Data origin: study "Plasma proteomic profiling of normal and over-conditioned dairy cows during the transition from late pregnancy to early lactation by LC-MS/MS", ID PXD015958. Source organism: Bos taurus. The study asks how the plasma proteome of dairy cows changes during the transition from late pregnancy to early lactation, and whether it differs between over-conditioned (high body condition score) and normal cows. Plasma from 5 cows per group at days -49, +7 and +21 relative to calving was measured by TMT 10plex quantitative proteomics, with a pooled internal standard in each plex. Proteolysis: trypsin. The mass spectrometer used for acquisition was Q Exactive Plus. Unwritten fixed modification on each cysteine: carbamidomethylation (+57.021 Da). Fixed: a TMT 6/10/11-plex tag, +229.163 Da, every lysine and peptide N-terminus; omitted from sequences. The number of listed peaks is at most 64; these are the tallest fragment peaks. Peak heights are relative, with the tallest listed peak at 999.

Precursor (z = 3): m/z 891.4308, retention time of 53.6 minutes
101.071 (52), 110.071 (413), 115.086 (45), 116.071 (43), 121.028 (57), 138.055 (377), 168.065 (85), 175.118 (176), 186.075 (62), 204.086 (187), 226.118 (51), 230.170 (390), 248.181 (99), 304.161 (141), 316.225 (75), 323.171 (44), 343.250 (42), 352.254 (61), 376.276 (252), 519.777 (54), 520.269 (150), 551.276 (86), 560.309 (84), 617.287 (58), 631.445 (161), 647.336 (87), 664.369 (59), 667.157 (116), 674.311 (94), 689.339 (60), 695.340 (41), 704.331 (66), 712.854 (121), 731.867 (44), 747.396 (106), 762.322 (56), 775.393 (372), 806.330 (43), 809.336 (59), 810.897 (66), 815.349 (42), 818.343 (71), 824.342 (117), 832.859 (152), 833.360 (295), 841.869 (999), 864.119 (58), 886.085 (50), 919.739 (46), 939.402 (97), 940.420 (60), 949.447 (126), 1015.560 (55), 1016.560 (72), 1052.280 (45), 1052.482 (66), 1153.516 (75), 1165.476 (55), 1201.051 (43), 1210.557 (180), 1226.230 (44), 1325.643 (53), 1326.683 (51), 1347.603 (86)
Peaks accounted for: immonium Q at 101.07, immonium H at 110.07, y(1) at 175.12, whole tag at 230.17, y(2) at 304.16, internal-QPP at 323.17, b(1) at 343.25, b(3) at 560.31, b(4) at 647.34, y(13)^2+ at 674.31, b(11)^2+ at 731.87, a(5) at 747.40, b(5) at 775.39, b(13)^2+ at 810.90, y(9) at 939.40, y(18)^2+ at 949.45, y(10) at 1052.48, y(11) at 1153.52, y(12) at 1210.56, y(13) at 1347.60
First choice: IGCSQPPQIDHGTISSSSSAEER (99%)
Elemental formula: C106[13C]4H179N32[15N]O42S
Calculated monoisotopic mass: 2671.2711 Da
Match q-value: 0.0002
From protein: Complement factor H (CFH, Q28085)
Position in protein: 868-890
Taxon: Bos taurus
Observed mass: 2671.271 Da